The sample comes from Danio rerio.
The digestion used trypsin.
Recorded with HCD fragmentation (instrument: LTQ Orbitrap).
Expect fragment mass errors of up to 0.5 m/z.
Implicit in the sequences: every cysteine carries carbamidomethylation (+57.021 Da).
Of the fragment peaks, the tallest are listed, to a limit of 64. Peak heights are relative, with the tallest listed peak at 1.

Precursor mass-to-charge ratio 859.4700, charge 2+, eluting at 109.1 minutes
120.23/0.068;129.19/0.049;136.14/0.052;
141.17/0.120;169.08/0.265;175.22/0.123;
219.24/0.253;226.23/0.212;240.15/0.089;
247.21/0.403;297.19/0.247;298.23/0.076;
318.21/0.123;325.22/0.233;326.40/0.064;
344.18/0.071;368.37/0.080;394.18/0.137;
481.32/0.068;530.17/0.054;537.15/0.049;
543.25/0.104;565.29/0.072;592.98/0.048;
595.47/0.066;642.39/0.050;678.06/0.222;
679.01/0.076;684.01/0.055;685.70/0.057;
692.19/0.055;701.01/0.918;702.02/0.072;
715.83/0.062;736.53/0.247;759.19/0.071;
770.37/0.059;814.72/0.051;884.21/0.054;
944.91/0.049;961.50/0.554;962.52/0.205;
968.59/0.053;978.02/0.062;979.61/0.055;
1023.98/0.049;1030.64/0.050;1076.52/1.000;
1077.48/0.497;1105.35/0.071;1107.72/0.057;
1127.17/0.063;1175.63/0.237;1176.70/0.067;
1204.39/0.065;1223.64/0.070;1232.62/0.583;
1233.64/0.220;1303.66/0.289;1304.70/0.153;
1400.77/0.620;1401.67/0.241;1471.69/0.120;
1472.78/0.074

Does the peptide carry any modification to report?
Yes. Modification entry: formylation on S8.

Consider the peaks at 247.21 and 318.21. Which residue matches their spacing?
The observed gap, 71.00, agrees with the residue mass of alanine (A), 71.04.

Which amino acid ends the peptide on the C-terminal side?
The residue is arginine (R).

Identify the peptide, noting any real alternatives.
VFAPAGVS[+27.9949]PSVLNLYR [high]

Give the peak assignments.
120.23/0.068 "?";129.19/0.049 "?";136.14/0.052 "immonium Y";
141.17/0.120 "?";169.08/0.265 "?";175.22/0.123 "y1";
219.24/0.253 "a2";226.23/0.212 "?";240.15/0.089 "?";
247.21/0.403 "b2";297.19/0.247 "?";298.23/0.076 "?";
318.21/0.123 "b3";325.22/0.233 "?";326.40/0.064 "?";
344.18/0.071 "?";368.37/0.080 "?";394.18/0.137 "?";
481.32/0.068 "y8++";530.17/0.054 "?";537.15/0.049 "?";
543.25/0.104 "b6";565.29/0.072 "y4";592.98/0.048 "?";
595.47/0.066 "?";642.39/0.050 "b7";678.06/0.222 "?";
679.01/0.076 "?";684.01/0.055 "?";685.70/0.057 "?";
692.19/0.055 "?";701.01/0.918 "y13++";702.02/0.072 "?";
715.83/0.062 "?";736.53/0.247 "y14++";759.19/0.071 "?";
770.37/0.059 "?";814.72/0.051 "?";884.21/0.054 "?";
944.91/0.049 "?";961.50/0.554 "y8";962.52/0.205 "y8 M+1";
968.59/0.053 "?";978.02/0.062 "?";979.61/0.055 "?";
1023.98/0.049 "?";1030.64/0.050 "?";1076.52/1.000 "y9";
1077.48/0.497 "y9 M+1";1105.35/0.071 "?";1107.72/0.057 "?";
1127.17/0.063 "?";1175.63/0.237 "y10";1176.70/0.067 "y10 M+1";
1204.39/0.065 "?";1223.64/0.070 "?";1232.62/0.583 "y11";
1233.64/0.220 "y11 M+1";1303.66/0.289 "y12";1304.70/0.153 "y12 M+1";
1400.77/0.620 "y13";1401.67/0.241 "y13 M+1";1471.69/0.120 "y14";
1472.78/0.074 "y14 M+1"

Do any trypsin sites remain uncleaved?
None present.

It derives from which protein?
Vitellogenin 2 (vtg2, Q1MTC4), residues 119 to 134.